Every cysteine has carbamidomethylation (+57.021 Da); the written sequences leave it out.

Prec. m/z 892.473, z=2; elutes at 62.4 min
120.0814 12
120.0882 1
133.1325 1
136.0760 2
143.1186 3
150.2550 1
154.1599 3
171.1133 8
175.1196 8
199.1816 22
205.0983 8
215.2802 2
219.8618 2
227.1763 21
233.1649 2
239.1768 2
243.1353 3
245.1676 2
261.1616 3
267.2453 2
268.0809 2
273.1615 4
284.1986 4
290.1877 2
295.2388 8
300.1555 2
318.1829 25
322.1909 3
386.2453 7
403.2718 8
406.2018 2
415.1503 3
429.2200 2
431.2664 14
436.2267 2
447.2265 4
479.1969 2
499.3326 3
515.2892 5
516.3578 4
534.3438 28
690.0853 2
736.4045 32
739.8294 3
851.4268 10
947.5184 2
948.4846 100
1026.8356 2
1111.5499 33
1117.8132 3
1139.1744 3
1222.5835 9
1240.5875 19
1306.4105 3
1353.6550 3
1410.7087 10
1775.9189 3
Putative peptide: LLFGIQ(deam)YPDSDVLFR (0.99)
Mods: deamidation on Q6
Monoisotopic mass: 1782.9192 Da
Explained intensity: 83%
Bond coverage: 11 of 14
Taxon: Homo sapiens
Measured neutral mass: 1782.931 Da
Residues the ladder does not order: S10-D11, V12-L13
Fragment annotation: 120.0814 immonium F; 136.0760 immonium Y; 143.1186 internal-GI-28; 171.1133 internal-GI; 175.1196 y_1; 199.1816 a_2; 205.0983 internal-FG; 227.1763 b_2; 233.1649 internal-LF-28; 243.1353 internal-IQ(deam); 261.1616 internal-LF; 300.1555 internal-GIQ(deam); 318.1829 internal-LFG; 322.1909 y_2; 403.2718 a_4; 406.2018 internal-IQ(deam)Y; 415.1503 internal-PDSD; 431.2664 b_4; 447.2265 internal-FGIQ(deam); 534.3438 y_4; 736.4045 y_6; 851.4268 y_7; 948.4846 y_8; 1111.5499 y_9; 1222.5835 y_10-18; 1240.5875 y_10; 1353.6550 y_11; 1410.7087 y_12

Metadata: Source species: Homo sapiens. Protease for the digest: trypsin. Frag. method: HCD.